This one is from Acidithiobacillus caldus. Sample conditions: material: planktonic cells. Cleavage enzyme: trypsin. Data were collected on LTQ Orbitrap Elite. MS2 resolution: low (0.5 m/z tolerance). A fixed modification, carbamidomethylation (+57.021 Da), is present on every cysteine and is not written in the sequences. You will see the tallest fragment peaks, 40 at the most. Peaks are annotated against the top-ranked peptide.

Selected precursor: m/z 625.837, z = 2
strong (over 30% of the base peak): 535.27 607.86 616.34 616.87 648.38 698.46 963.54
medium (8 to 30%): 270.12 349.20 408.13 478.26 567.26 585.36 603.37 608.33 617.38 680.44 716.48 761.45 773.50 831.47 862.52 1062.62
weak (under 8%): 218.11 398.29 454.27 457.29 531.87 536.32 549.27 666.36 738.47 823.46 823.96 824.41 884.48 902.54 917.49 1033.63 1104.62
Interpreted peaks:
218.11  y2
270.12  b3-H2O
349.20  y3
478.26  y4
531.87  y10 2+
535.27  y5
536.32  y5 13C
585.36  b6-H2O
603.37  b6
616.87  precursor-H2O 2+
648.38  y6
698.46  b7-H2O
716.48  b7
761.45  y7
773.50  b8
862.52  y8
884.48  b9-H2O
902.54  b9
963.54  y9
1033.63  b10
1062.62  y10
1104.62  b11
Sequences that fit: {"STVTTLLGEMAK": 0.99}
PTMs: none
Elemental formula: C53H95N13O19S
Calculated monoisotopic mass: 1249.6588 Da
Explained intensity: 67%
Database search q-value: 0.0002
Protein: UDP-N-acetylmuramoylalanine--D-glutamate ligase (murD, A0A1E7YMY5)
Taxon: Acidithiobacillus caldus
Neutral mass: 1249.659 Da